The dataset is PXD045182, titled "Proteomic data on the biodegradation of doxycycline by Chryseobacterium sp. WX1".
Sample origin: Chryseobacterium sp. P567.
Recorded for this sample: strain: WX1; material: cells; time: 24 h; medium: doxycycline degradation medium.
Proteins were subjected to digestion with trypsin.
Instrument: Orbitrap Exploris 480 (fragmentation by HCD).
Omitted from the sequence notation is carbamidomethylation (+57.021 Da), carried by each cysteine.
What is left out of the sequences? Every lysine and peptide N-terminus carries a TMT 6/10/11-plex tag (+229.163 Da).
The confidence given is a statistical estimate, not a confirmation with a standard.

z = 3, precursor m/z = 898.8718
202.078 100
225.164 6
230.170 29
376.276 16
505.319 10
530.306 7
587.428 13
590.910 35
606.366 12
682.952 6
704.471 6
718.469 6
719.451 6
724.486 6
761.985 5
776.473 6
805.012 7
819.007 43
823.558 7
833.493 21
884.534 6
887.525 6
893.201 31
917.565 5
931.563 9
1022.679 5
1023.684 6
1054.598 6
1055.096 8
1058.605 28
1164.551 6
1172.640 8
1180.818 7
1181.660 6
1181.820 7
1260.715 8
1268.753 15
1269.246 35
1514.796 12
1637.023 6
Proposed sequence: KHVKPSASNPQGGITEK (almost certain, 99%)
PTMs: only the fixed ones | Cleavages seen: 14 of 16 | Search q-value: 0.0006 | From protein: Large ribosomal subunit protein uL24 (rplX, A0A411DNG5) | Protein positions: 51-67 | Neutral mass: 2693.594 Da
Interpreted peaks:
- b9^2, 819.007
- b4^2, 590.910
- p-NH3^3, 893.201
- whole tag, 230.170
- y8, 1058.605
- y6, 833.493
- y1, 376.276
- b1, 587.428
- y13, 1514.796
- y3, 606.366
- y2, 505.319
- b11^2, 931.563
- y16^2 iso1, 1055.096
- y9, 1172.640
- b3, 823.558
- b4 iso1, 1181.820
- b4, 1180.818
- b9, 1637.023
- y4, 719.451
- b2, 724.486
- b7^2, 718.469
- y5, 776.473
- y16^2, 1054.598
- b6^2, 682.952
- b8^2, 761.985